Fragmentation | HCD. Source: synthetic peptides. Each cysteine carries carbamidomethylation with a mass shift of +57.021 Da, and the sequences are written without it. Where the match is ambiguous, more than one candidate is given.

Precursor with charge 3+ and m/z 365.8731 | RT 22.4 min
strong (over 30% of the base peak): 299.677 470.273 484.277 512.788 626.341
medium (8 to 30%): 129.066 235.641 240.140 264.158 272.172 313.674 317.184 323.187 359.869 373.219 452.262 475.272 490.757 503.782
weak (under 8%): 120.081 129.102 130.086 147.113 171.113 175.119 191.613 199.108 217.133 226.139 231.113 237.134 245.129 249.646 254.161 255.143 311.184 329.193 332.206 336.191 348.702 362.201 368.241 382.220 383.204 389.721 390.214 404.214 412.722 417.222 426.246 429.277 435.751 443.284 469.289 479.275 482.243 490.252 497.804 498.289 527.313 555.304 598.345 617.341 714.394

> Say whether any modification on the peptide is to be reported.
Nope.

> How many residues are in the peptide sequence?
Its length is 10 residues.

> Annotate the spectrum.
120.081	Imm-F
129.066	b2
171.113	internal PT-28
175.119	y1
191.613	b4^2+
199.108	internal PT
217.133	internal PF-28
235.641	y4^2+
240.140	b5^2+
245.129	internal PF
254.161	y2-18
255.143	y2-17
272.172	y2
311.184	internal GPR
313.674	b6^2+
323.187	y8^3+
359.869	precursor-18^3+
362.201	b7^2+
373.219	y3
382.220	b4
404.214	b8-17^2+
412.722	b8^2+
435.751	y7^2+
452.262	y4-18
470.273	y4
475.272	y8-18^2+
479.275	b5
484.277	y8^2+
503.782	y9-18^2+
512.788	y9^2+
598.345	a6
617.341	y5
626.341	b6
714.394	y6

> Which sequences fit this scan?
AGPRPFPTPR [99%]